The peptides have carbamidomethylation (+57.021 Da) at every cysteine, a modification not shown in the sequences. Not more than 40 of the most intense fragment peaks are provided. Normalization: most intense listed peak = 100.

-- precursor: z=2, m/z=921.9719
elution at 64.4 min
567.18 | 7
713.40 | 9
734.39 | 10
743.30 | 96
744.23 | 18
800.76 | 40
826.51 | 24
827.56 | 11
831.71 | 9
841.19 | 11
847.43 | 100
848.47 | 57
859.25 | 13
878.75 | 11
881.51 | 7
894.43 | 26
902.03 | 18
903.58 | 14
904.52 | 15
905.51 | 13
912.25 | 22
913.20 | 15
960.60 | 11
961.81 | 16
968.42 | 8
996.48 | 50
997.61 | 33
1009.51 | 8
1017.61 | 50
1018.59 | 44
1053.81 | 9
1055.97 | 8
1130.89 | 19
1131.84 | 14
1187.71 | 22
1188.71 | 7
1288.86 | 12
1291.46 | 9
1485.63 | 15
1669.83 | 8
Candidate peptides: {"GWDPVTGLGLPDFEALR": "confident, 99%"}
Formula: C85H127N21O25
Intensity explained: 62%
Observed mass: 1841.929 Da
Interpreted peaks: 713.40: b_7, 743.30: y_14++, 800.76: y_15++, 826.51: b_8, 827.56: b_8 isotope, 847.43: y_7, 848.47: y_7 isotope, 960.60: y_8, 996.48: b_10, 997.61: b_10 isotope, 1017.61: y_9, 1130.89: y_10, 1131.84: y_10 isotope, 1187.71: y_11, 1188.71: y_11 isotope, 1288.86: y_12

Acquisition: Sample organism: Verticillium longisporum. Sample details: strain: Vl43; material: culture supernatant (exoproteome); medium: simulated xylem medium; time: 4 days in test medium after 4 days pre-culture. The protein sample was treated with trypsin for digestion. Acquired on LTQ Orbitrap Velos with CID. Expect fragment mass errors of up to 0.5 m/z.